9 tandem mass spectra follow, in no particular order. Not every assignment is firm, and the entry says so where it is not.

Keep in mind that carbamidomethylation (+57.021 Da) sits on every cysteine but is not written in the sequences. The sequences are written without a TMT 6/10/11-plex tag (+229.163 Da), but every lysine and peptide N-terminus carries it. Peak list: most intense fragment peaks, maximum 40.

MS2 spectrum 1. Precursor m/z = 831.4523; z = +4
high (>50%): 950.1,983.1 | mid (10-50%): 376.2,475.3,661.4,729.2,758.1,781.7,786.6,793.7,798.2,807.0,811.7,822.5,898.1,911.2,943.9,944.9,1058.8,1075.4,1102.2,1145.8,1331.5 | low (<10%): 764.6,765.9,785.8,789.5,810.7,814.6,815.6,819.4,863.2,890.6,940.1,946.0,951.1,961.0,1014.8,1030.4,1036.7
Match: TSDRLETVILDVTNTDSISAATQWVK selected as M+1 - probable
Calculated mass: 3320.7869 Da | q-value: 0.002 | Residues the ladder does not order: T1-L10, D11-V12, T13-I18, S19-A21
Peak annotations:
  376.2 y1
  475.3 y2
  661.4 y3
  789.5 y4
  890.6 y5
  983.1 y16++
  786.6 b12++
  1102.2 b18++
  1331.5 b23++
  1036.7 b17-H2O++
  1145.8 y19++ or b19++

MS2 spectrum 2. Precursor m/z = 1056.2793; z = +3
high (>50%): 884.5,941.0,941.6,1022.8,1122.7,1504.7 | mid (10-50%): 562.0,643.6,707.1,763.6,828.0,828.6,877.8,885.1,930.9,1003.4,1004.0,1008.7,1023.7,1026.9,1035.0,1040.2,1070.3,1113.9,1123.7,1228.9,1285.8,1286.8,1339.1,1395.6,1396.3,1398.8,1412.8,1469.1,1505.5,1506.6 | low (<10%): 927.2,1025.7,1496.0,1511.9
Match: FLGYTEKDIELLYPYKEK selected as M+1 - secure
Calculated mass: 3164.8185 Da | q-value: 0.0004 | Protein: Epoxide hydrolase 1 (Ephx1, P07687) | Residues the ladder does not order: F1-L2, G3-Y4, T5-E6, K7-D8, Y15-E17
Peak annotations:
  1025.7 y4
  1122.7 y5
  562.0 y5++
  1285.8 y6
  643.6 y6++
  1398.8 y7
  1511.9 y8
  877.8 y10++
  1113.9 y12++
  1228.9 y14++
  1339.1 y16++
  1412.8 b8
  707.1 b8++
  763.6 b9++
  828.0 b10++
  884.5 b11++
  941.0 b12++
  1022.8 b13++
  1396.3 b17++
  930.9 y17+++ or b17+++
  1123.7 y5 isotope
  1286.8 y6 isotope

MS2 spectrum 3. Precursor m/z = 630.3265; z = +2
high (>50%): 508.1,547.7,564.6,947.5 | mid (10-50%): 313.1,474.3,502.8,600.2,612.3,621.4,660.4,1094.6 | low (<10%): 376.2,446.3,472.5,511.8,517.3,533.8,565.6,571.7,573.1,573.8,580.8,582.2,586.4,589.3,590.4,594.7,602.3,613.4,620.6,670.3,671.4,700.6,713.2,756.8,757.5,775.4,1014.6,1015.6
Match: GFLLDGDFF - secure
Calculated mass: 1258.6437 Da | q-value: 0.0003 | Protein: Coatomer subunit beta (Copb1, P23514) | Residues the ladder does not order: G1-L3, G6-D7
Peak annotations:
  313.1 y2
  600.2 y5
  713.2 y6
  660.4 b4
  775.4 b5
  947.5 b7
  1094.6 b8
  582.2 y5-H2O
  757.5 b5-H2O
  621.4 parent-H2O++

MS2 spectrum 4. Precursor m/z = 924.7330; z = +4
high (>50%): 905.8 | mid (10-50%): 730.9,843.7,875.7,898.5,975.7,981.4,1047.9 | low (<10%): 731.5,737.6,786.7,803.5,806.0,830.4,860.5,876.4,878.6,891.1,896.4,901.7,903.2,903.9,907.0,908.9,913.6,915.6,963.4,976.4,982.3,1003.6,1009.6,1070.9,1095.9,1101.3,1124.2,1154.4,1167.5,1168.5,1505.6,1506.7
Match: ALKYETHGDVFIKPQLWPLTDCCES selected as M+1 - secure
Calculated mass: 3693.9144 Da | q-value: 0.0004 | Protein: C-reactive protein (Crp, P48199) | Residues the ladder does not order: A1-D9, V10-F11, I12-K13, P14-L16, P18-D21, C22-S25
Peak annotations:
  981.4 y8
  1167.5 y9
  1505.6 y12
  737.6 b9++
  860.5 b11++
  1095.9 b13++
  730.9 b13+++
  843.7 b16+++
  905.8 b17+++
  1047.9 b21+++
  963.4 y8-H2O
  975.7 y22+++ or b19+++
  982.3 y8 isotope
  1168.5 y9 isotope
  1506.7 y12 isotope

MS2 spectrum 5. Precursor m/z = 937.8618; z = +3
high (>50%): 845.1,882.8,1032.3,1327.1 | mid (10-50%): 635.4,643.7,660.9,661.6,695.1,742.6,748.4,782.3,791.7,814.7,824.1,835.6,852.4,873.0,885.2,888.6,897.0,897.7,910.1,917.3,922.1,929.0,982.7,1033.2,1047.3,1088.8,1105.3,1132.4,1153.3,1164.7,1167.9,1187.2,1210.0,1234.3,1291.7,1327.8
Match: YIELPFGDEEALKEAVATK selected as M+1 - secure
Calculated mass: 2809.5722 Da | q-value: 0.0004 | Protein: Cathepsin S (Ctss, Q02765) | Residues the ladder does not order: P5-F6, G7-D8, A11-K13, A15-V16, T18-K19
Peak annotations:
  695.1 y9++
  824.1 y11++
  910.1 y13++
  1032.3 y15++
  1088.8 y16++
  1153.3 y17++
  1210.0 y18++
  635.4 b3
  748.4 b4
  1164.7 b8
  982.7 b13++
  1047.3 b14++
  1132.4 b16++
  1167.9 b17++

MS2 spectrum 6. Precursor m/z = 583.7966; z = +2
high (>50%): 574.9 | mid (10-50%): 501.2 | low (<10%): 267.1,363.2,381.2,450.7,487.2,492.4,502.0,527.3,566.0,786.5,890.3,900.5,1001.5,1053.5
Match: AVDDGVNTF - probable
Calculated mass: 1165.5818 Da | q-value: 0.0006 | Protein: T-complex protein 1 subunit theta (Cct8, D4ACB8) | Residues the ladder does not order: A1-V6
Peak annotations:
  267.1 y2
  381.2 y3
  786.5 b6
  900.5 b7
  1001.5 b8
  363.2 y3-H2O
  487.2 a3
  574.9 parent-H2O++

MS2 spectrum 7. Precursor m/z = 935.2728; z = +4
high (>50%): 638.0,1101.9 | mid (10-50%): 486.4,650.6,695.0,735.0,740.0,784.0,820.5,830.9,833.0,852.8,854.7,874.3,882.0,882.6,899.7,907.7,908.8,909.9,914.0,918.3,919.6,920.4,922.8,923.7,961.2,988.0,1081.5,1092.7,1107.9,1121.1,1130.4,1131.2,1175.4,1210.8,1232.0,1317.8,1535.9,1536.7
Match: TTEDLSLQSIAFPAIGTGNLGFPKPEFAK selected as M+1 - probable
Calculated mass: 3736.0696 Da | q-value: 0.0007 | Residues the ladder does not order: T1-Q8, S9-I10, P13-A14, G16-T17, G18-L20, G21-F22, P23-K24, P25-K29
Peak annotations:
  820.5 y5
  638.0 y7++
  740.0 y9++
  882.0 y12++
  961.2 y14++
  1101.9 y17++
  735.0 y17+++
  1175.4 y18++
  784.0 y18+++
  1210.8 y19++
  874.3 y21+++
  1317.8 b10
  695.0 b11++
  1535.9 b12
  852.8 b14++
  908.8 b15++
  988.0 b17++
  1130.4 b20++
  1232.0 b22++
  1092.7 y17-H2O++
  1121.1 b20-H2O++
  1536.7 b12 isotope

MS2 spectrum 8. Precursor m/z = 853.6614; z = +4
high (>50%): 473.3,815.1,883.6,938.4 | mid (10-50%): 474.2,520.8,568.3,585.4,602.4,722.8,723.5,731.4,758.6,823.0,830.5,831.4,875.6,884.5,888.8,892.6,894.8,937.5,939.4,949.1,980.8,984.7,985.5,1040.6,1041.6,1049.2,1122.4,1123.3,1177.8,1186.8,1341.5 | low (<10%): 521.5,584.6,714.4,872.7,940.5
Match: unknown

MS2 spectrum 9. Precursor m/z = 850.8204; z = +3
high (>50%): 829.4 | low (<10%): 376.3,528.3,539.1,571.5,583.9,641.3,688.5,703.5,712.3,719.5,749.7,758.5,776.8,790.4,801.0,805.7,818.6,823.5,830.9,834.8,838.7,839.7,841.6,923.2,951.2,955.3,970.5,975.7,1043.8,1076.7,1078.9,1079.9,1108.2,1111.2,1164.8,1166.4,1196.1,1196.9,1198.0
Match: VAGALAEEGM[+15.9949]GLEEITKK selected as M+1 - probable
Calculated mass: 2548.4391 Da | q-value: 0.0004 | Protein: Triokinase/FMN cyclase (Tkfc, Q4KLZ6) | Residues the ladder does not order: V1-E7, E8-I15, T16-K18
Peak annotations:
  834.8 y3
  841.6 b7
  823.5 b7-H2O

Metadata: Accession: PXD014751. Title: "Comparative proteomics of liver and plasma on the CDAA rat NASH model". The analysed material came from Rattus norvegicus. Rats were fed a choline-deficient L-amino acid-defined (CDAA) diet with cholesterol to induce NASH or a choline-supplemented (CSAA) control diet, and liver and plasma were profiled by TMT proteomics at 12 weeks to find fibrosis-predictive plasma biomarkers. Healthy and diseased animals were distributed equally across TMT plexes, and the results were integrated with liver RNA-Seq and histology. Protease: trypsin. Which instrument and fragmentation? Orbitrap Fusion Lumos and CID. Fragment masses are of low resolution, good to about 0.5 m/z.